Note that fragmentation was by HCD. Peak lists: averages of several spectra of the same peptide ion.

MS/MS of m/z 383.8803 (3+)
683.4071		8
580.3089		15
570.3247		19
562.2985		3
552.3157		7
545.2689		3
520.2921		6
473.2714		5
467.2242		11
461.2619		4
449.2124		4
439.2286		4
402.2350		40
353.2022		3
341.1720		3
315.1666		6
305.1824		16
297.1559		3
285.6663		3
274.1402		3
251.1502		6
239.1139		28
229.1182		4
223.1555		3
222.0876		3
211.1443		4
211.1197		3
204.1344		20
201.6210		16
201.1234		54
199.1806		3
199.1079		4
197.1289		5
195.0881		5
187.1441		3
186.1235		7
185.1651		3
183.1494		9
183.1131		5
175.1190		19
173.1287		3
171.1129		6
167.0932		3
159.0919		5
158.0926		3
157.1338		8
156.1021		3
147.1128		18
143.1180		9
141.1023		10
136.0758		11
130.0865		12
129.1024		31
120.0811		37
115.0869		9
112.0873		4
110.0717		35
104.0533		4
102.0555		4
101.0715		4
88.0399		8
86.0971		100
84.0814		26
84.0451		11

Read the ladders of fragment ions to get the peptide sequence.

Taking the precursor at m/z 383.8803 with its charge of 3+, we get a neutral mass of 1148.619 Da.

y series, reading in from the C-terminus, initial value water plus a proton (19.018):
y1 147.1128: +128.0950 = K
y2 204.1344: +57.0216 = G
y3 305.1824: +101.0480 = T
y4 402.2350: +97.0526 = P
y5 473.2714: +71.0364 = A
y6 570.3247: +97.0533 = P
y7 683.4071: +113.0824 = L/I
Delta mass, final y ion to intact peptide (MH+): 466.22 = residues not identified by this step

From the N-terminus, the b series, with one proton (1.007) as its origin:
b2 229.1182: +228.1109 = a gap that could be D + L/I, or E + V, or M + P
b4 467.2242: +238.1060 = a gap that could be H + T
b5 580.3089: +113.0847 = L/I

Together the steps give <228.1109><238.1060>LPAPTGK, with each open stretch written as its mass. Each L may be isoleucine.

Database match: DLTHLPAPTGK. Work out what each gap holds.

Gap 228.1109 -> DL (228.111)
Gap 238.1060 -> TH (238.107)
Total: 1148.619 Da calculated, 1148.619 Da from the precursor.

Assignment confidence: firm, 99%
Fragment annotation: 86.0971 imm L/I | 201.1234 a2+ | 402.2350 y4+ | 110.0717 imm H | 129.1024 y1-H2O+ | 239.1139 int(TH) | 84.0814 imm K-NH3 | 204.1344 y2+ | 570.3247 y6+ | 147.1128 y1+ | 201.6210 y4++ | 305.1824 y3+ | 580.3089 b5+ | 130.0865 y1-NH3+ | 467.2242 b4+ | 183.1494 int(LP-CO) | 88.0399 a1+ | 683.4071 y7+ | 186.1235 y2-H2O+ | 552.3157 y6-H2O+ | 251.1502 int(HL) | 171.1129 int(PT-CO) | 473.2714 y5+ | 449.2124 b4-H2O+ | 199.1079 int(PT) | 229.1182 b2+ | 211.1443 int(LP) | 439.2286 a4+ | 461.2619 y9++ | 562.2985 b5-H2O+ | 223.1555 int(HL-CO) | 211.1197 int(TH-CO) | 285.6663 y6++